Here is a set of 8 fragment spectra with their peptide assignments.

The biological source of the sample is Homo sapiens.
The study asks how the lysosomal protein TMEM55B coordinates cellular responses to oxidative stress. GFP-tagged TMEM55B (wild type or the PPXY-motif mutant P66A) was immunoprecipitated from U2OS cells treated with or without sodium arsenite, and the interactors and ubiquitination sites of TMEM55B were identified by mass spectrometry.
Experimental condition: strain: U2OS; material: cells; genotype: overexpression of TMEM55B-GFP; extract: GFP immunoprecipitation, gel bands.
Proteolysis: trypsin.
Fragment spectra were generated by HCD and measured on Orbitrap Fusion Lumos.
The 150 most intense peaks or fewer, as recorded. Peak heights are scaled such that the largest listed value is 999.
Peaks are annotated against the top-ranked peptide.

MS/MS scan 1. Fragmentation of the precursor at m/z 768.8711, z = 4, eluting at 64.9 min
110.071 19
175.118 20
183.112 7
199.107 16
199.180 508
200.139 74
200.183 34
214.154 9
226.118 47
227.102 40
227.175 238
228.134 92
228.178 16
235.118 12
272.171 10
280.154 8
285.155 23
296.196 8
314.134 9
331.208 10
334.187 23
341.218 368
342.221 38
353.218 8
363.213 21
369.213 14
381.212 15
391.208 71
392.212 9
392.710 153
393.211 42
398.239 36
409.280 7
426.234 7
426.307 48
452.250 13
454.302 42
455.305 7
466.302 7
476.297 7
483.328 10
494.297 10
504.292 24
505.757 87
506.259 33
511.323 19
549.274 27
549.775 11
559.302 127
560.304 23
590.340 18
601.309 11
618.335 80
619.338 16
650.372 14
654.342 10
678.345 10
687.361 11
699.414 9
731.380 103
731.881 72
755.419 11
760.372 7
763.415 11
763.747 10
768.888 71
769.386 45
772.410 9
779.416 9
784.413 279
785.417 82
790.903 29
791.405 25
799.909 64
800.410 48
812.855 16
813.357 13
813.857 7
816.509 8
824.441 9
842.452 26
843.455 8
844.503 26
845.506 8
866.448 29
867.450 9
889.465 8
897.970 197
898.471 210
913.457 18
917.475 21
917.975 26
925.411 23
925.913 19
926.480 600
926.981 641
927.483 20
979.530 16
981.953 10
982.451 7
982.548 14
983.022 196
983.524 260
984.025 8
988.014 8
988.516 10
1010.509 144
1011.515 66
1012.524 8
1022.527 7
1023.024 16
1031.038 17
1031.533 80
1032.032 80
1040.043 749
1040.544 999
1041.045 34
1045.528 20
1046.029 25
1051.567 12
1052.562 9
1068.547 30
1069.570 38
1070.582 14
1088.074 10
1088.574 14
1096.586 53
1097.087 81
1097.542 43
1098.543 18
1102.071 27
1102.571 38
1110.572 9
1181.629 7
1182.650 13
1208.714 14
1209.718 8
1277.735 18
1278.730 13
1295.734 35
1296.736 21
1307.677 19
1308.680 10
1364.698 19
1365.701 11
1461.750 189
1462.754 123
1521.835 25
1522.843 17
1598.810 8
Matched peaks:
mz,ion
175.118,y1 +R
272.171,y2 +P
650.372,y6
779.416,y7 +E
866.448,y8 +S
979.530,y9 +I
1110.572,y10 +M
812.855,b14^2+
925.411,b16^2+ +PQ
981.953,b17^2+ +I
110.071,H immonium
813.357,b14^2+ iso1
813.857,b14^2+ iso2
867.450,y8 iso1
925.913,b16^2+ iso1
982.451,b17^2+ iso1
Best hit: NVHNETSMHLLC(+57.02)MGPQIMISEGALHPR (good)
Elemental formula: C129H210N40O39S4; Residues the ladder does not order: N1-G14, P15-Q16, G22-H25

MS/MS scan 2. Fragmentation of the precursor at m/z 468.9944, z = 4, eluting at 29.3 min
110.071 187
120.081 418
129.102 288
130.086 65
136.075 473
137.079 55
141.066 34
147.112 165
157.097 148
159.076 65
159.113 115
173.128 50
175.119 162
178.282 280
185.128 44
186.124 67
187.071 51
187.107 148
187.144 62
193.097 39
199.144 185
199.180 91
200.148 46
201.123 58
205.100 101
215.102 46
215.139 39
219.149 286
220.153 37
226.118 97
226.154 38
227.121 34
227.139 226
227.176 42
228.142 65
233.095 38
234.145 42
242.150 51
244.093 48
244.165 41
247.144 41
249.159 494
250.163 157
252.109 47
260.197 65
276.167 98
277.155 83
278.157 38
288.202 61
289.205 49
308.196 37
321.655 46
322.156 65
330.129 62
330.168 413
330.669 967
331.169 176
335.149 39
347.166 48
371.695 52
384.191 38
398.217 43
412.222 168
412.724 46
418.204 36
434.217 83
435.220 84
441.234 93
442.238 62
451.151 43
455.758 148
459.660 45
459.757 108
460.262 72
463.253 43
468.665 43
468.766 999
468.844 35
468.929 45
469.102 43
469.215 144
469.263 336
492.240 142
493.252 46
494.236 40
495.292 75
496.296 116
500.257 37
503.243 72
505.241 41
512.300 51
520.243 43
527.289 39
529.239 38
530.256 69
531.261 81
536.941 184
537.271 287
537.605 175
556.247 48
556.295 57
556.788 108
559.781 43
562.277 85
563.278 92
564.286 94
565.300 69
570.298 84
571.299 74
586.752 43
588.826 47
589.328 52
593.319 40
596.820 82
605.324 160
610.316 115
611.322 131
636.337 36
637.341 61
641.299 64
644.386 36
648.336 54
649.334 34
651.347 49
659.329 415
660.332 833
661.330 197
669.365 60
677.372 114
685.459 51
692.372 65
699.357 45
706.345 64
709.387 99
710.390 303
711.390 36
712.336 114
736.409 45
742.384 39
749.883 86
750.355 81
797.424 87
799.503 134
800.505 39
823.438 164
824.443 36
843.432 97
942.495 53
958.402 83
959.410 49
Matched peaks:
mz,ion
175.119,y1 +R
276.167,y2 +T
492.240,y4 +SE
605.324,y5 +L
742.384,y6 +H
371.695,y6^2+
843.432,y7 +T
942.495,y8 +V
692.372,y12^2+
749.883,y13^2+ +D
500.257,y13^3+
247.144,b2 +FV
527.289,y9-NH3^2+
648.336,y11-NH3^2+
219.149,a2
110.071,H immonium
120.081,F immonium
220.153,a2 iso1
Best hit: FVQDAQNKVTHLSETR (good)
Elemental formula: C80H129N25O27; Residues the ladder does not order: F1-V2, A5-K8, S13-E14

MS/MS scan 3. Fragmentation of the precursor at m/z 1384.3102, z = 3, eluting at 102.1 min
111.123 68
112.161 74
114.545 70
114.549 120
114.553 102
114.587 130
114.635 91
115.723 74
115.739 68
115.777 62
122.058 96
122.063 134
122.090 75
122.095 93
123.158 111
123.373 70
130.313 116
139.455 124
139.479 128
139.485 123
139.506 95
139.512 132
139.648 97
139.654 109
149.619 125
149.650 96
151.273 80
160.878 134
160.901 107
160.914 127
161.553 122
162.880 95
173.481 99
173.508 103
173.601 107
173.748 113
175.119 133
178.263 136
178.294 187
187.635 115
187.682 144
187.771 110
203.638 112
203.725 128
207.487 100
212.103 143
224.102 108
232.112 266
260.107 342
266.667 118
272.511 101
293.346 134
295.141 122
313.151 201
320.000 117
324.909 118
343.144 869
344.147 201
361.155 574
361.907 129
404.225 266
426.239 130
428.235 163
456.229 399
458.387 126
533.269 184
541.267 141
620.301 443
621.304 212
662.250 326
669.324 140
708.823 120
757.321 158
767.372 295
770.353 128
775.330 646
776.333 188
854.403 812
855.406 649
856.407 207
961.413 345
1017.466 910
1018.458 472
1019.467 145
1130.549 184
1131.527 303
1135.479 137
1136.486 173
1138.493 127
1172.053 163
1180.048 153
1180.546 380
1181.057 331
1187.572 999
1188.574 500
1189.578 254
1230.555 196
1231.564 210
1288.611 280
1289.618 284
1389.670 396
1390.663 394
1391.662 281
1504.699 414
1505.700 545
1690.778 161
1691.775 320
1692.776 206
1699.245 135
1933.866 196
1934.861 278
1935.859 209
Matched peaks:
mz,ion
175.119,y1 +R
404.225,y3 +QT
533.269,y4 +E
620.301,y5 +S
767.372,y6 +F
854.403,y7 +S
1017.466,y8 +Y
1130.549,y9 +L
1187.572,y10 +G
1288.611,y11 +T
1389.670,y12 +T
1504.699,y13 +D
1690.778,y14 +W
1933.866,y16 +DQ
1131.527,y19^2+ +NTI
1180.048,y20^2+ +P
260.107,b2 +C(+57.02)V
361.155,b3 +T
1135.479,b10
1691.775,b15
343.144,b3-H2O
456.229,b4-H2O
232.112,a2
212.103,internal PN
295.141,internal TPN-H2O
313.151,internal TPN
662.250,internal PSTC(+57.02)SE
669.324,internal PNTIDQ
344.147,b3-H2O iso1
621.304,y5 iso1
855.406,y7 iso1
856.407,y7 iso2
1136.486,b10 iso1
1180.546,y20^2+ iso1
1181.057,y20^2+ iso2
1188.574,y10 iso1
1189.578,y10 iso2
1289.618,y11 iso1
1390.663,y12 iso1
1391.662,y12 iso2
1505.700,y13 iso1
1692.776,b15 iso1
1934.861,y16 iso1
1935.859,y16 iso2
Best hit: C(+57.02)VTIPSTC(+57.02)SEIWGLSTPNTIDQWDTTGLYSFSEQTR (firm)
Elemental formula: C180H272N46O63S2; Residues the ladder does not order: C1-V2, I4-E10, I11-S15, N18-I20, D21-Q22, Q34-T35

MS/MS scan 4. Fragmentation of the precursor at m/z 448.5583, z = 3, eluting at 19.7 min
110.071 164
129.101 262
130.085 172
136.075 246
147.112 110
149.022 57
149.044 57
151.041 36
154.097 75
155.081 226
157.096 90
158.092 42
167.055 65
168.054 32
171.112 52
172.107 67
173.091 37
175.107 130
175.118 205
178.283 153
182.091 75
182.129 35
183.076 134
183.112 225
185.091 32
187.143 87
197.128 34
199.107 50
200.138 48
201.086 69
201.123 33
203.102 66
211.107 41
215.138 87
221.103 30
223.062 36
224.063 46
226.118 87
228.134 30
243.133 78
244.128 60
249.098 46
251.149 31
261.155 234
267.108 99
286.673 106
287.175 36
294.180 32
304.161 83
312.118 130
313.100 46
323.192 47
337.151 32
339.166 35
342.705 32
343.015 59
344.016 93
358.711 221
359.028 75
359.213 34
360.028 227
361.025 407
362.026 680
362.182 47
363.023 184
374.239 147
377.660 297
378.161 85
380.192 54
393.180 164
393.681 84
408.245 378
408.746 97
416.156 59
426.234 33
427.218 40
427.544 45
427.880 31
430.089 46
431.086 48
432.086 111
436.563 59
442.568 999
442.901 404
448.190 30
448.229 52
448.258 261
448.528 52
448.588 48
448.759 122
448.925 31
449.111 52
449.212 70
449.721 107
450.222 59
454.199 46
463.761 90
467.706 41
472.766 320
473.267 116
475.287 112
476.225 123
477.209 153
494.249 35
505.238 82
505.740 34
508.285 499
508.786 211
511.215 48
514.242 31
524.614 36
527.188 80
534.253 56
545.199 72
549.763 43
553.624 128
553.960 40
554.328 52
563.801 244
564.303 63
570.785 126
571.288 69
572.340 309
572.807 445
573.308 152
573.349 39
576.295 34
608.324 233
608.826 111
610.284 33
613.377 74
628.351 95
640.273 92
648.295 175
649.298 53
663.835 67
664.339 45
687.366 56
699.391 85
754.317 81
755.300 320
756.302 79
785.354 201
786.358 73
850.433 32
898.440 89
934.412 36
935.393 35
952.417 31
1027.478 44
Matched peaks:
mz,ion
147.112,y1 +K
261.155,y2 +N
374.239,y3 +I
475.287,y4 +T
572.340,y5 +P
286.673,y5^2+
687.366,y6 +D
850.433,y7 +Y
494.249,y8^2+ +H
228.134,b2 +QV
129.101,y1-H2O
130.085,y1-NH3
244.128,y2-NH3
554.328,y5-H2O
549.763,y9-H2O^2+
211.107,b2-NH3
339.166,b3-H2O
476.225,b4-H2O
477.209,b4-NH3
640.273,b5-NH3
754.317,b6-H2O
755.300,b6-NH3
377.660,b6-H2O^2+
952.417,b8-H2O
200.138,a2
416.156,internal HYD
426.234,internal PTIN
427.218,internal DPTI
545.199,internal EHYD
110.071,H immonium
136.075,Y immonium
287.175,y5^2+ iso1
378.161,b6-H2O^2+ iso1
756.302,b6-NH3 iso1
Best hit: QVEHYDPTINK (firm)
Elemental formula: C59H90N16O20; Residues the ladder does not order: Q1-V2

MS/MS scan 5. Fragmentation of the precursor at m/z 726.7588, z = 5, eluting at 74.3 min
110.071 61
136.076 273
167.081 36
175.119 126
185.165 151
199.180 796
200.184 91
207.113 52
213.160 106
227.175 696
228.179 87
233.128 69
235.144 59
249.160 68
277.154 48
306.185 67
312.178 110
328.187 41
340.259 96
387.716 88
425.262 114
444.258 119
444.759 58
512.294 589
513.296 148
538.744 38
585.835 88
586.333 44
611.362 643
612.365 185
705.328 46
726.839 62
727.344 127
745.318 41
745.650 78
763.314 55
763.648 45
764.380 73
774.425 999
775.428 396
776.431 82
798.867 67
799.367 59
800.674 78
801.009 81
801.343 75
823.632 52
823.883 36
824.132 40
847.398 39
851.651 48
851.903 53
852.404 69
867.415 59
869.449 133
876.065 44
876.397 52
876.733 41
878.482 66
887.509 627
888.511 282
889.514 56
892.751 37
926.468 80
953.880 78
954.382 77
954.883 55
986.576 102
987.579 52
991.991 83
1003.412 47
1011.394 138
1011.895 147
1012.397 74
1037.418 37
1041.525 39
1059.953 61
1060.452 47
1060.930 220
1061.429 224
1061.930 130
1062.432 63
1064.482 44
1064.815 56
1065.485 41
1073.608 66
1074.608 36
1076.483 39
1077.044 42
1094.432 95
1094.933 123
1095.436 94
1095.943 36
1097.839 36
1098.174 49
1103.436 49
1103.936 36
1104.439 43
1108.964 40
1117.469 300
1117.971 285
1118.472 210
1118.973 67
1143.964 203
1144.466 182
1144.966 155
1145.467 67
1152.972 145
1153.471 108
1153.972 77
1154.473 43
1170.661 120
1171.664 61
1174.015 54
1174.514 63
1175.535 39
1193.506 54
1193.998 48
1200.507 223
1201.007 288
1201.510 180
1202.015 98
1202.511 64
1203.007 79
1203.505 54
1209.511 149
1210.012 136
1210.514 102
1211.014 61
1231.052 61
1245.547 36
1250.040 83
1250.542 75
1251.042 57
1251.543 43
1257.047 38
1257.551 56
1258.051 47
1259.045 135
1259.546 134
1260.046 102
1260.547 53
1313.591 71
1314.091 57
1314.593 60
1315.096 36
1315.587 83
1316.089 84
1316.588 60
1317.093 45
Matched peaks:
mz,ion
175.119,y1 +R
312.178,y2 +H
425.262,y3 +L
512.294,y4 +S
611.362,y5 +V
306.185,y5^2+
774.425,y6 +Y
387.716,y6^2+
887.509,y7 +L
444.258,y7^2+
986.576,y8 +V
1073.608,y9 +S
1170.661,y10 +P
585.835,y10^2+
892.751,y23^3+
1064.482,y27^3+
227.175,b2 +IL
340.259,b3 +I
1313.591,b23-H2O^2+
199.180,a2
185.165,internal IV-CO
213.160,internal IV
249.160,internal LY-CO
277.154,internal LY
328.187,internal IVD
110.071,H immonium
136.076,Y immonium
200.184,a2 iso1
228.179,b2 iso1
444.759,y7^2+ iso1
513.296,y4 iso1
586.333,y10^2+ iso1
612.365,y5 iso1
775.428,y6 iso1
776.431,y6 iso2
888.511,y7 iso1
889.514,y7 iso2
987.579,y8 iso1
1064.815,y27^3+ iso1
1074.608,y9 iso1
1171.664,y10 iso1
1314.091,b23-H2O^2+ iso1
1314.593,b23-H2O^2+ iso2
1315.096,b23-H2O^2+ iso3
Best hit: ILIVDWDVHHGNGTQHMFEDDPSVLYVSLHR (firm)
Elemental formula: C163H241N45O48S; Residues the ladder does not order: D5-V8, H9-D21

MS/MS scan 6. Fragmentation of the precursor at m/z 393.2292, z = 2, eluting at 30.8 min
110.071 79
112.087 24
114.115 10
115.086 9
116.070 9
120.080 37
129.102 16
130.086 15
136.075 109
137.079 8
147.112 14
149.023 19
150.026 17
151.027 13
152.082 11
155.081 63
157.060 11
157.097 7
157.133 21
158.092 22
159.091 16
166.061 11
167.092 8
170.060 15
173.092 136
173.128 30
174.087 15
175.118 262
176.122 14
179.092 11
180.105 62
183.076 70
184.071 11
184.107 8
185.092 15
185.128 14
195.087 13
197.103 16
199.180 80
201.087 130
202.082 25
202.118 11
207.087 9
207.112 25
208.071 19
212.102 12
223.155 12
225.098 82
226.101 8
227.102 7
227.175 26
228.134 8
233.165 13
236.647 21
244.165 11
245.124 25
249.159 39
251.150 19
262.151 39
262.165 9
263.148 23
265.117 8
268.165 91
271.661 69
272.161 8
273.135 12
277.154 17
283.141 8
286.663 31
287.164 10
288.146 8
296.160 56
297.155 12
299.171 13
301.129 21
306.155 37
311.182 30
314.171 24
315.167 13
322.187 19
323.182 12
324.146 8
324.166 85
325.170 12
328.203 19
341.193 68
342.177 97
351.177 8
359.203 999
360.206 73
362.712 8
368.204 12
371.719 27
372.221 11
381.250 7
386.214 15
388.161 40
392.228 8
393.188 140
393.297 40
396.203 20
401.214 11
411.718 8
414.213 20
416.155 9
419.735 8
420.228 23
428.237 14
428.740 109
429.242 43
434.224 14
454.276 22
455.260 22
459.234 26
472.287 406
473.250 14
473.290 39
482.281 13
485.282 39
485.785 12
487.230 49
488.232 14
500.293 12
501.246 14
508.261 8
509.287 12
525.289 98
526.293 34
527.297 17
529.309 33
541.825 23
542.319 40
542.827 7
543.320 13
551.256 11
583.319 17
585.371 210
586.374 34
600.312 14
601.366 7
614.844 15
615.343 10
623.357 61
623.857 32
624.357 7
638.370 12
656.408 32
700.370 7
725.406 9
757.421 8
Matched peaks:
mz,ion
175.118,y1 +R
262.151,y2 +S
359.203,y3 +P
472.287,y4 +L
236.647,y4^2+
585.371,y5 +I
656.408,y6 +A
201.087,b2 +EA
314.171,b3 +I
158.092,y1-NH3
245.124,y2-NH3
341.193,y3-H2O
342.177,y3-NH3
454.276,y4-H2O
455.260,y4-NH3
228.134,y4-NH3^2+
183.076,b2-H2O
296.160,b3-H2O
173.092,a2
157.097,internal PS-CO
157.133,internal AI-CO
185.092,internal PS
185.128,internal AI
199.180,internal IL-CO
227.175,internal IL
112.087,R-NH3 immonium
176.122,y1 iso1
360.206,y3 iso1
473.290,y4 iso1
586.374,y5 iso1
Best hit: EAILPSR (firm)
Elemental formula: C34H60N10O11; Residues the ladder does not order: none

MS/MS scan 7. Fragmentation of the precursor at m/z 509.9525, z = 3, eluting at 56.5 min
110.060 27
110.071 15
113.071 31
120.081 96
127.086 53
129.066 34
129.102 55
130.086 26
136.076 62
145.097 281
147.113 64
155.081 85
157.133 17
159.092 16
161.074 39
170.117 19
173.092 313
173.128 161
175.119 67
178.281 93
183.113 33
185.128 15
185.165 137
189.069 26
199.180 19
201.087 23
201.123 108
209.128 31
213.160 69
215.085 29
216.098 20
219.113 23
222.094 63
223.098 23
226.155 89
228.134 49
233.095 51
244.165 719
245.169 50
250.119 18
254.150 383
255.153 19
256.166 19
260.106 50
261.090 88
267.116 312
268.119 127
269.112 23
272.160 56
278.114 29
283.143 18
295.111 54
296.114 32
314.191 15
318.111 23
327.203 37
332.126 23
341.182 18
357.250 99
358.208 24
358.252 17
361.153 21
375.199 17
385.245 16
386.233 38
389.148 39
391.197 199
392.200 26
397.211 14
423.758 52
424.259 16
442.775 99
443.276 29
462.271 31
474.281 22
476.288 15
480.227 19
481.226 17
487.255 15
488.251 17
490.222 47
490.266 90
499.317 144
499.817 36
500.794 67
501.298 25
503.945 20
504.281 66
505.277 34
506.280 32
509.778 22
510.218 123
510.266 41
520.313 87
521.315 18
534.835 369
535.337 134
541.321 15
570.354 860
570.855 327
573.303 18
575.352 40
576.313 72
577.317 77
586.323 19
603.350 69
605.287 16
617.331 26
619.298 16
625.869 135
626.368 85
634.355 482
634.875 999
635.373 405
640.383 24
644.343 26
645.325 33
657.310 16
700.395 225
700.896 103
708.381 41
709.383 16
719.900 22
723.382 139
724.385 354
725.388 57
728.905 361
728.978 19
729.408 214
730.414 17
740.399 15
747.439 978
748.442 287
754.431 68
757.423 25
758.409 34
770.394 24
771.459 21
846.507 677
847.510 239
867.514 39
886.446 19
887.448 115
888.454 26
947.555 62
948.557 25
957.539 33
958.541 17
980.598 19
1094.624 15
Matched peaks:
mz,ion
175.119,y1 +R
771.459,y6
386.233,y6^2+
442.775,y7^2+ +L
499.317,y8^2+ +L
534.835,y9^2+ +A
570.354,y10^2+ +A
634.875,y11^2+ +E
700.395,y12^2+ +M
728.905,y13^2+ +G
129.066,b2 +AG
260.106,b3 +M
389.148,b4 +E
314.191,y2-NH3
541.321,y4-NH3
640.383,y5-NH3
754.431,y6-NH3
867.514,y7-NH3
980.598,y8-NH3
625.869,y11-H2O^2+
719.900,y13-H2O^2+
361.153,a4
503.945,parent-H2O^3+
504.281,parent-NH3^3+
256.166,internal AAL
318.111,internal GME
327.203,internal LNV
332.126,internal MEA
443.276,y7^2+ iso1
499.817,y8^2+ iso1
535.337,y9^2+ iso1
570.855,y10^2+ iso1
626.368,y11-H2O^2+ iso1
635.373,y11^2+ iso1
700.896,y12^2+ iso1
729.408,y13^2+ iso1
Best hit: AGMEAALLNVNLRR (firm)
Elemental formula: C64H114N22O19S; Residues the ladder does not order: N9-R13

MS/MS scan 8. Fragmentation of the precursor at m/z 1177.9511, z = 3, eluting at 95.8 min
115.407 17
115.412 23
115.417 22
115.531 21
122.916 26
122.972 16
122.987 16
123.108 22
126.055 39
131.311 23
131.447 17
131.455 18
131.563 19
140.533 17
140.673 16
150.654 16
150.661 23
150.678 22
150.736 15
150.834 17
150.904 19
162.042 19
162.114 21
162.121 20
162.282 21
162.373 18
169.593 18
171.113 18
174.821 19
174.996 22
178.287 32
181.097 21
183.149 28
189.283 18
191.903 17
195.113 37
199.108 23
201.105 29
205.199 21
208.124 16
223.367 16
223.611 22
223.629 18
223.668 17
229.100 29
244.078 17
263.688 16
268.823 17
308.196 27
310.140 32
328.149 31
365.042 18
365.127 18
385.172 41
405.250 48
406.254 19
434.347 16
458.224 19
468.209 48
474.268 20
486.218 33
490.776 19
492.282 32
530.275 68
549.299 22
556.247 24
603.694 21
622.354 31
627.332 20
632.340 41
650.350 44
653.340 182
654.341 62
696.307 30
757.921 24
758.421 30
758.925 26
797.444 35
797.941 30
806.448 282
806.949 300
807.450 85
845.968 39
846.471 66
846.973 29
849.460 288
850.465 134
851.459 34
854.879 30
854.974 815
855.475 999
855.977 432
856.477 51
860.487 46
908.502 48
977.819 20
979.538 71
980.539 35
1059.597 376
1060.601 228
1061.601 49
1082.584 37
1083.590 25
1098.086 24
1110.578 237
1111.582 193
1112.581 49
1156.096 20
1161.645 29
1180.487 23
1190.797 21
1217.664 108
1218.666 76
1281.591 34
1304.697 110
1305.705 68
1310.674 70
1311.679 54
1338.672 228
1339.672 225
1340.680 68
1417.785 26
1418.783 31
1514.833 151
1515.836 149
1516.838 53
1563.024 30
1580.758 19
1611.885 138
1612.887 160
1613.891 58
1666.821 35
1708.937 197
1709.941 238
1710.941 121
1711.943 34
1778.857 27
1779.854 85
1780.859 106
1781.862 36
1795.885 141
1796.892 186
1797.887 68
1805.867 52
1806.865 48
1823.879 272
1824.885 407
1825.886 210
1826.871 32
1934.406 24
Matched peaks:
mz,ion
653.340,y5
849.460,y7 +PV
1059.597,y9 +PI
1217.664,y11 +GT
1304.697,y12 +S
1417.785,y13 +L
1514.833,y14 +P
757.921,y14^2+
1611.885,y15 +P
806.448,y15^2+
1708.937,y16 +P
854.974,y16^2+
530.275,b4
627.332,b5 +P
908.502,b8 +PAL
979.538,b9 +A
1110.578,b10 +M
1338.672,b12 +PM
1823.879,b17
797.444,y15-H2O^2+
845.968,y16-H2O^2+
1805.867,b17-H2O
1082.584,a10
1310.674,a12
1795.885,a17
171.113,internal PT-CO
181.097,internal PT-H2O
195.113,internal PP
199.108,internal PT
201.105,internal MP-CO
229.100,internal MP
308.196,internal PPL
310.140,internal PTE-H2O
328.149,internal PTE
385.172,internal PTEG
405.250,internal PPPL
486.218,internal PTEGT
492.282,internal PPPLS
549.299,internal PPPLSG
406.254,internal PPPL iso1
654.341,y5 iso1
758.421,y14^2+ iso1
758.925,y14^2+ iso2
797.941,y15-H2O^2+ iso1
806.949,y15^2+ iso1
807.450,y15^2+ iso2
846.471,y16-H2O^2+ iso1
846.973,y16-H2O^2+ iso2
850.465,y7 iso1
855.475,y16^2+ iso1
855.977,y16^2+ iso2
856.477,y16^2+ iso3
980.539,b9 iso1
1060.601,y9 iso1
1061.601,y9 iso2
1083.590,a10 iso1
1111.582,b10 iso1
1112.581,b10 iso2
1218.666,y11 iso1
1305.705,y12 iso1
1311.679,a12 iso1
1339.672,b12 iso1
1340.680,b12 iso2
1418.783,y13 iso1
1515.836,y14 iso1
1516.838,y14 iso2
1612.887,y15 iso1
1613.891,y15 iso2
1709.941,y16 iso1
1710.941,y16 iso2
1711.943,y16 iso3
1796.892,a17 iso1
1797.887,a17 iso2
1806.865,b17-H2O iso1
1824.885,b17 iso1
1825.886,b17 iso2
Best hit: MLERPPALAMPMPTEGTPPPLSGTPIPVPAYFR (good)
Elemental formula: C162H255N39O43S3; Residues the ladder does not order: M1-R4, P6-L8, P11-M12, P13-T17, G23-T24, P25-I26, P27-V28, P29-R33